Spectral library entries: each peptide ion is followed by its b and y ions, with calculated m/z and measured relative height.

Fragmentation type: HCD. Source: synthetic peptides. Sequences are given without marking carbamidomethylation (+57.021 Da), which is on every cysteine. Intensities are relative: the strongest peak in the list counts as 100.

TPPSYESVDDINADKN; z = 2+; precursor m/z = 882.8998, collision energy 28
133.0608,1 = y1
199.1077,37 = b2
261.1557,12 = y2
296.1605,6 = b3
376.1827,9 = y3
383.1925,6 = b4
447.2198,7 = y4
546.2559,6 = b5
561.2627,13 = y5
674.3468,9 = y6
675.2985,9 = b6
762.3304,2 = b7
783.8495,34 = y14++
789.3737,8 = y7
832.3759,100 = y15++
861.3989,6 = b8
904.4007,10 = y8
976.4258,3 = b9
1003.4691,5 = y9
1090.5011,15 = y10
1091.4528,9 = b10
1204.5369,4 = b11
1219.5437,11 = y11
1318.5797,2 = b12
1382.6071,7 = y12
1389.6168,2 = b13
1469.6390,7 = y13
1504.6438,4 = b14
1566.6918,42 = y14

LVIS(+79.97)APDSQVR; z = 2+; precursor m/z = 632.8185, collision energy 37
175.1190,29 = y1
213.1598,45 = b2
274.1874,3 = y2
351.1825,26 = y6++
402.2459,2 = y3
489.2780,57 = y4
604.3049,11 = y5
701.3577,100 = y6
772.3948,25 = y7
939.3931,6 = y8

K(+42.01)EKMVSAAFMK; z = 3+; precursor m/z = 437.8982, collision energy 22
147.1128,8 = y1
248.6330,3 = y4++
278.1533,7 = y2
280.1490,7 = b4++
284.1516,6 = y5++
300.1554,7 = b2
327.6676,26 = y6++
329.6833,12 = b5++
373.1993,16 = b6++
377.2018,5 = y7++
408.7178,8 = b7++
425.2217,22 = y3
428.2504,12 = b3
444.2364,5 = b8++
496.2588,50 = y4
506.7696,5 = y9++
517.7706,1 = b9++
559.2908,48 = b4
567.2960,49 = y5
571.2908,4 = y10++
654.3279,100 = y6
658.3593,25 = b5
753.3964,10 = y7
816.4284,5 = b7
887.4655,4 = b8

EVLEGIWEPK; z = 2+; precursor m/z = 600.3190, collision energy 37
147.1128,9 = y1
229.1183,32 = b2
244.1656,100 = y2
342.2024,3 = b3
373.2082,7 = y3
559.2875,16 = y4
672.3715,3 = y5
729.3930,25 = y6
858.4356,13 = y7
971.5197,9 = y8

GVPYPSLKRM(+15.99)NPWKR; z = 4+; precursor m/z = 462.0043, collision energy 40
157.0972,45 = b2
175.1190,100 = y1
234.1345,26 = y5+++
283.1463,6 = y6+++
293.6766,9 = y4++
303.2139,13 = y2
444.5837,6 = y10+++
476.9346,34 = y11+++
489.2932,9 = y3
502.2664,4 = y7++
531.2891,4 = y12+++
566.3138,9 = y8++
586.3460,19 = y4
622.8559,13 = y9++
630.3319,4 = b11++
666.3719,38 = y10++
678.8583,4 = b12++
700.3889,6 = y5
714.8983,47 = y11++
796.4299,6 = y12++

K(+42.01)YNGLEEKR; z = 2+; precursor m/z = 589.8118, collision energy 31
175.1190,29 = y1
303.2139,43 = y2
334.1761,41 = b2
366.2060,6 = y6++
423.2274,3 = y7++
432.2565,20 = y3
448.2191,7 = b3
504.7591,3 = y8++
505.2405,18 = b4
561.2991,23 = y4
674.3832,16 = y5
731.4046,100 = y6
845.4476,55 = y7
1008.5109,20 = y8

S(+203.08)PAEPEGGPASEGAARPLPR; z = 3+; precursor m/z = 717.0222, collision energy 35
175.1190,4 = y1
272.1717,3 = y2
419.2563,2 = y8++
482.3085,6 = y4
527.2936,2 = y10++
611.3386,6 = y12++
639.8493,3 = y13++
668.3600,25 = y14++
732.8813,9 = y15++
781.4077,100 = y16++
837.5054,2 = y8
845.9290,7 = y17++
881.4476,10 = y18++
882.9054,2 = b17++
929.9739,1 = y19++